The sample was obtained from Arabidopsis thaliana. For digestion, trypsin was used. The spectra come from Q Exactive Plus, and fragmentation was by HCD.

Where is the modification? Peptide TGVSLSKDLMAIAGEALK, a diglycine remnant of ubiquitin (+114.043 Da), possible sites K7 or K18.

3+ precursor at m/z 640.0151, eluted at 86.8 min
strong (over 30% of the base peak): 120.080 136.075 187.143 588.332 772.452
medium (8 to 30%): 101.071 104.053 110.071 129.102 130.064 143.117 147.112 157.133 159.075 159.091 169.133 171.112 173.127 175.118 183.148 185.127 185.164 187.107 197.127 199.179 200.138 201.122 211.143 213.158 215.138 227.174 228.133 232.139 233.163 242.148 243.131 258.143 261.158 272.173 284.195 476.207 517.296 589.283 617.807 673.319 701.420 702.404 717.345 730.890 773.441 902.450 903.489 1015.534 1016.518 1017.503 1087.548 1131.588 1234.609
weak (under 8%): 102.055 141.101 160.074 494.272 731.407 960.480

Take y6 at 588.332, y7 at 701.420 and y8 at 772.452: this evidence fits K7 and not K18. Localized to K7: TGVSLSK[+114.0429]DLMAIAGEALK.

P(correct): 99%
Labelled peaks:
- y1, 147.112
- y5, 517.296
- y6, 588.332
- y7, 701.420
- y8, 772.452
- y9, 903.489
- y11, 1131.588
- y13(2+), 730.890
- b2, 159.075
- b3, 258.143
- b8, 902.450
- b9, 1015.534
- y1-18, 129.102
- internal-IAG, 242.148
- imm(E), 102.055
- imm(M), 104.053